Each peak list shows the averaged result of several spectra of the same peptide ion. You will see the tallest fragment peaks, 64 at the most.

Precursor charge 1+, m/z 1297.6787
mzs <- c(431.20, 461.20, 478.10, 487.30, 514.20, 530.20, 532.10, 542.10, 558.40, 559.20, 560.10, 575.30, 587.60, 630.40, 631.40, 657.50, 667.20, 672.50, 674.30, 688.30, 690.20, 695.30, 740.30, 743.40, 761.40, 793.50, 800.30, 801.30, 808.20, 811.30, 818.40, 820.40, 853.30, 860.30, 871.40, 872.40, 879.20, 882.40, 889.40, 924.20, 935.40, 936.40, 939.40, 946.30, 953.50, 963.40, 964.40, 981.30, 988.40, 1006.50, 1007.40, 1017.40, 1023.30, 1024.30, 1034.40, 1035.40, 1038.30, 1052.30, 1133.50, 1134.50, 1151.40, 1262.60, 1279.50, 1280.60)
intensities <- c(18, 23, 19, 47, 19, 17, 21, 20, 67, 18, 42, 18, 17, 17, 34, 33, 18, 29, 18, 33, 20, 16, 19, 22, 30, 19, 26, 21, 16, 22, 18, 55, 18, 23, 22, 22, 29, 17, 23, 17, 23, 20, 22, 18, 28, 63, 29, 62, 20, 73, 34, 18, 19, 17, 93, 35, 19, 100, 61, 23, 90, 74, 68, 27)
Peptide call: YQGEYVAGLAVK
Reliability: confident
Molecular formula: C60H92N14O18
Calculated mass: 1296.6714 Da
Share of listed intensity explained: 50%
Order not shown by the fragments: Y1-Q2, G3-E4, G8-L9
Fragment annotation: 487.30 y5; 558.40 y6; 657.50 y7; 820.40 y8; 1006.50 y10; 478.10 b4; 740.30 b6; 811.30 b7; 981.30 b9; 1052.30 b10; 1151.40 b11; 988.40 y10-H2O; 963.40 b9-H2O; 1034.40 b10-H2O; 1133.50 b11-H2O; 953.50 a9; 1279.50 prec-H2O; 964.40 b9-H2O 13C; 1007.40 y10 13C; 1035.40 b10-H2O 13C

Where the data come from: The biological source of the sample is Escherichia coli. MS/MS fragmentation: CID. MS2 resolution: low (0.5 m/z tolerance).